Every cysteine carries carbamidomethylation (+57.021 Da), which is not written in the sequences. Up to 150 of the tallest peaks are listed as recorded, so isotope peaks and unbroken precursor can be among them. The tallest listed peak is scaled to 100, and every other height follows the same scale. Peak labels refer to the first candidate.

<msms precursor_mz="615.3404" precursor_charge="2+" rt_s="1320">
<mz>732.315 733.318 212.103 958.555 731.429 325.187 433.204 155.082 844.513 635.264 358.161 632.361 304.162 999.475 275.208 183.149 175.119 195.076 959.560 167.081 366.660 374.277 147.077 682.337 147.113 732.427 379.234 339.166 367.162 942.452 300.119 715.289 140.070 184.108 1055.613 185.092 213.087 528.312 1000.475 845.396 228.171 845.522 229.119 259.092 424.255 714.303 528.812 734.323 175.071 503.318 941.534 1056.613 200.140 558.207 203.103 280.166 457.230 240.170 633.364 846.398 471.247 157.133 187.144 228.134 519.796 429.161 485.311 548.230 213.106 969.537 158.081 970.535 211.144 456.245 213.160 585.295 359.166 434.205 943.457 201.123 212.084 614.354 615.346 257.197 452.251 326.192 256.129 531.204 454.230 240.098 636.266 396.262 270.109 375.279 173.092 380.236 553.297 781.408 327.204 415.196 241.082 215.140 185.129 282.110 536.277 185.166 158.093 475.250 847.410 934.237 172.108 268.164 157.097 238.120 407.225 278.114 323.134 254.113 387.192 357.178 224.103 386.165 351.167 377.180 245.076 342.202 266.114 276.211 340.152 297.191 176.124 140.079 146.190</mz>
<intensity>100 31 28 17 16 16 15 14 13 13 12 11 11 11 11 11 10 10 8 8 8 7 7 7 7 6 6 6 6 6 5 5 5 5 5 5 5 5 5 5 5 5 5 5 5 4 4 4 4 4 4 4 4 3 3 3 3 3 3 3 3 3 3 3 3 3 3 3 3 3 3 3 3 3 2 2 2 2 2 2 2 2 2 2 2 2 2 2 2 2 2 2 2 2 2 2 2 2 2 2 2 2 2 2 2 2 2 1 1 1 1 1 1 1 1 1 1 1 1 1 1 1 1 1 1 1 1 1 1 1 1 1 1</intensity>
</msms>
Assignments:
  147.113 y1 +K
  275.208 y2 +K
  374.277 y3 +V
  503.318 y4 +E
  632.361 y5 +E
  731.429 y6 +V
  844.513 y7 +L
  958.555 y8 +N
  1055.613 y9 +P
  528.312 y9^2
  175.071 b2 +SS
  386.165 b4 +PN
  257.197 y2-H2O
  485.311 y4-H2O
  941.534 y8-NH3
  519.796 y9-NH3^2
  254.113 b3-H2O
  147.077 a2
  325.187 internal PNL
  327.204 internal NLV
  340.152 internal VEE-H2O
  342.202 internal LVE
  358.161 internal VEE
  424.255 internal PNLV
  456.245 internal NLVE
  457.230 internal VEEV
  471.247 internal LVEE
  553.297 internal PNLVE
  682.337 internal PNLVEE
  276.211 y2 M+1
  326.192 internal PNL M+1
  359.166 internal VEE M+1
  375.279 y3 M+1
  528.812 y9^2 M+1
  633.364 y5 M+1
  732.427 y6 M+1
  845.522 y7 M+1
  959.560 y8 M+1
  1056.613 y9 M+1
Call: SSPNLVEEVKK, 99%
Formula: C53H92N14O19
From protein: alcohol dehydrogenase (MMYC01_200737, A0A175WGF1)
Location: 227-237
Taxon: Madurella mycetomatis
Measured neutral mass: 1228.666 Da
Peptide ends: one end was not made by the enzyme
Residues whose order the peaks leave open: none

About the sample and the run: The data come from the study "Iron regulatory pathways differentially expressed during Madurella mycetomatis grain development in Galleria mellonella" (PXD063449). The sample was sourced from Madurella mycetomatis. The sample: strain: MM55; material: mycelia; treatment: iron limitation; time: 7 days; medium: iron-deplete yeast nitrogen base with glucose and glutamine, pH 6.5; extract: SDS lysate, FASP tryptic digest. Peptides were generated by digestion with trypsin. Mass spectrometer Q Exactive, fragmentation HCD.